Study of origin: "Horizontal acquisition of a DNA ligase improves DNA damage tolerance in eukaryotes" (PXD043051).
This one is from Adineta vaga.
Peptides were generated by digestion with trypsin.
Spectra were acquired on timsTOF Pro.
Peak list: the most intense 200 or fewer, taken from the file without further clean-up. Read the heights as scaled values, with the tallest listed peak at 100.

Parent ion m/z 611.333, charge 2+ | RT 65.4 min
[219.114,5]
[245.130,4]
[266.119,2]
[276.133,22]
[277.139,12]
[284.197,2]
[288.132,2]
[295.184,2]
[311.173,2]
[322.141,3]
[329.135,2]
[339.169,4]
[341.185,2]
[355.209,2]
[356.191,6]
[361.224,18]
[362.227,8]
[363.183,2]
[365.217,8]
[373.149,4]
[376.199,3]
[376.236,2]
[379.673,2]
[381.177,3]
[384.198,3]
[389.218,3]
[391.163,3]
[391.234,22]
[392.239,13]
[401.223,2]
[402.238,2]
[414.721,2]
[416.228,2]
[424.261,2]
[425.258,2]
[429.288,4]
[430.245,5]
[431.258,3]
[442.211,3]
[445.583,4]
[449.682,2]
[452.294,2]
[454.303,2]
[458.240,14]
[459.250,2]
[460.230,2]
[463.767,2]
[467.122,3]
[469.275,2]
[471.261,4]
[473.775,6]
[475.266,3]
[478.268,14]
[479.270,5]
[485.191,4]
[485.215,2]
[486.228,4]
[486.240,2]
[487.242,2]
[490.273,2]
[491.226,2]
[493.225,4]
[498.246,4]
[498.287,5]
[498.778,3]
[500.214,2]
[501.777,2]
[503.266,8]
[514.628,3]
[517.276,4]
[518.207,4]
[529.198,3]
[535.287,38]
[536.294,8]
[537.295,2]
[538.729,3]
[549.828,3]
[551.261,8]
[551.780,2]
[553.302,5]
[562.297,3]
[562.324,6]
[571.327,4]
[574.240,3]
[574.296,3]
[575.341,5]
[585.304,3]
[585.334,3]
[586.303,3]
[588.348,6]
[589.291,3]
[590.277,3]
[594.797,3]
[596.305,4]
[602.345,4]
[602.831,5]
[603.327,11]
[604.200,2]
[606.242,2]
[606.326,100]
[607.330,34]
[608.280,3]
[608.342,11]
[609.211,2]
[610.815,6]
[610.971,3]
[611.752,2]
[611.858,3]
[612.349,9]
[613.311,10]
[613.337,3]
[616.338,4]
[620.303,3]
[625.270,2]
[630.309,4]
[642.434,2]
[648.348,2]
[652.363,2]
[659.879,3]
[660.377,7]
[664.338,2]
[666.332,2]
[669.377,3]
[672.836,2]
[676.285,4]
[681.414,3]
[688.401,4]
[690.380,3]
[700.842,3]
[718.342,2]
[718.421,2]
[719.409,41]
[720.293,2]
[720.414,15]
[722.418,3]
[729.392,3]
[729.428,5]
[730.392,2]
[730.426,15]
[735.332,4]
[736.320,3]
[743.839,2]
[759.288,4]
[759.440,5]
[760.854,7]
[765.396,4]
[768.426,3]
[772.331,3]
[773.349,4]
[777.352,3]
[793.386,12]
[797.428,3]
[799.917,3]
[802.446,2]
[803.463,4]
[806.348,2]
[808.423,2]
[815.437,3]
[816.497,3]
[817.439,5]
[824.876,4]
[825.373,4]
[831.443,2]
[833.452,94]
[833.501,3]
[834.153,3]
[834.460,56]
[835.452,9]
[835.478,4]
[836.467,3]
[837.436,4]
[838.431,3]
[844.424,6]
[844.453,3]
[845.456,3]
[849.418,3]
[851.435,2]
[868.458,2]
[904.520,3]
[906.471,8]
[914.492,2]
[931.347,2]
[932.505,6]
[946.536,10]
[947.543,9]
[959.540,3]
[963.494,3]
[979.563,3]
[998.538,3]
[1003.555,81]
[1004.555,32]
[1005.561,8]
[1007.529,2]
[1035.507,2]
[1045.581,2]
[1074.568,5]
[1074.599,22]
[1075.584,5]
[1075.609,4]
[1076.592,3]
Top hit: FAGINIAGSPFK
Probability correct: 99%
PTMs: none
Theoretical neutral mass: 1220.6554 Da
Intensity explained: 54%
Bond coverage: 9 of 11
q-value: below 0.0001
Neutral mass: 1220.651 Da
Stretches of unproven order: P10-K12
Annotated peaks:
m/z 606.326: y6
m/z 833.452: y8
m/z 1003.555: y10
m/z 834.460: y8 iso1
m/z 719.409: y7
m/z 535.287: y5
m/z 607.330: y6 iso1
m/z 1004.555: y10 iso1
m/z 276.133: b3
m/z 391.234: y3
m/z 1074.599: y11
m/z 361.224: a4
m/z 720.414: y7 iso1
m/z 478.268: y4
m/z 946.536: y9
m/z 947.543: y9 iso1
m/z 536.294: y5 iso1
m/z 503.266: b5
m/z 362.227: a4 iso1
m/z 1005.561: y10 iso2
m/z 588.348: a6
m/z 473.775: y9++
m/z 356.191: int AGIN
m/z 219.114: b2
m/z 479.270: y4 iso1
m/z 602.831: precursor-NH3++
m/z 486.228: b5-NH3
m/z 616.338: b6
m/z 245.130: int PF
m/z 517.276: y5-H2O
m/z 1075.609: y11 iso1
m/z 475.266: a5
m/z 815.437: y8-H2O
m/z 669.377: b7-H2O
m/z 389.218: b4
m/z 589.291: y6-NH3
m/z 537.295: y5 iso2
m/z 831.443: b9